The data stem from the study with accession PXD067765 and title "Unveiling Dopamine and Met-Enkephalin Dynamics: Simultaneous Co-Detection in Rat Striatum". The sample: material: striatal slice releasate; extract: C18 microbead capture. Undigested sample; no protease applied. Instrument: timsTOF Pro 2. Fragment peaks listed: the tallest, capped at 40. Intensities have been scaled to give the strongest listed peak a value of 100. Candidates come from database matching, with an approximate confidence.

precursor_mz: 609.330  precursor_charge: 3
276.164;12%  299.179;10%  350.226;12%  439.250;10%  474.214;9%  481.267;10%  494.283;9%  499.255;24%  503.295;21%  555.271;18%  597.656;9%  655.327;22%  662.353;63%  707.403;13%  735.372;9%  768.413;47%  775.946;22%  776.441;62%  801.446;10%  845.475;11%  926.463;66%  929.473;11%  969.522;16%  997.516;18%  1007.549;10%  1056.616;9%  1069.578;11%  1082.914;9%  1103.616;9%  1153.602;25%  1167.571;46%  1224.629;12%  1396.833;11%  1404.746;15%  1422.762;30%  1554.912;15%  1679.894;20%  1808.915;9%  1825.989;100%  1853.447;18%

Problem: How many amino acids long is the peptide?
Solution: A total of 17 residues.

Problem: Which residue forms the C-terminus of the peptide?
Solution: H = histidine.

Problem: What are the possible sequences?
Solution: FQKVVAGVASALAHKYH (near certain)

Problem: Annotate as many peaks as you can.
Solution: 494.283 [b10^2], 499.255 [y9^2], 503.295 [b4], 655.327 [y5], 662.353 [y13^2], 768.413 [y6], 775.946 [y15^2], 926.463 [y8], 969.522 [b10-H2O], 997.516 [y9], 1153.602 [y11], 1224.629 [y12], 1404.746 [y14-H2O], 1422.762 [y14], 1825.989 [precursor]

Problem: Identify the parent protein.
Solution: Hemoglobin subunit beta-2 (P11517), residues 131 to 147; the same sequence is also encoded elsewhere (other genes: 4).

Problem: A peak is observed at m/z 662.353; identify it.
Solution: Ion: y13^2. m/z: 662.353. Corresponds to the last 13 residues (VAGVASALAHKYH), charge 2+.